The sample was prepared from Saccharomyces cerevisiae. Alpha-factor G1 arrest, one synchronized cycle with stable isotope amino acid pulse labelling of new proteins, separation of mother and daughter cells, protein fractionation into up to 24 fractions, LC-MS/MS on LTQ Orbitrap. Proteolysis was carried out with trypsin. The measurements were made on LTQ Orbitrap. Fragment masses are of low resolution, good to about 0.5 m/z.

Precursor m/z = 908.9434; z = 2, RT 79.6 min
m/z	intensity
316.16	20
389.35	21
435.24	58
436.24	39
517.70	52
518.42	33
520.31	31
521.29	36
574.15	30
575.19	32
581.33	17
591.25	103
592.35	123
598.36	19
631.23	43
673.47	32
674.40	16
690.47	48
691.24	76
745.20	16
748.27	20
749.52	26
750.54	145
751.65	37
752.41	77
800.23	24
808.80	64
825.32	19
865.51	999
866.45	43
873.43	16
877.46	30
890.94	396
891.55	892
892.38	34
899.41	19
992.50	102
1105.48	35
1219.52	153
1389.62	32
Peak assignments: 389.35 = y3; 518.42 = y4; 748.27 = y6; 877.46 = y7; 992.50 = y8; 1105.48 = y9; 1219.52 = y10; 1389.62 = y12; 752.41 = y13^2; 808.80 = y14^2; 865.51 = y15^2; 598.36 = b6; 581.33 = b6-17
Rank 1: SIINGINIDEDDEEIK, probability 0.99
PTMs: none | Calculated monoisotopic mass: 1815.8738 Da | Precursor mass error: -0.9 ppm | From protein: Phosphorelay intermediate protein YPD1 (YPD1, Q07688) | Location: 110-125 | Neutral mass: 1815.872 Da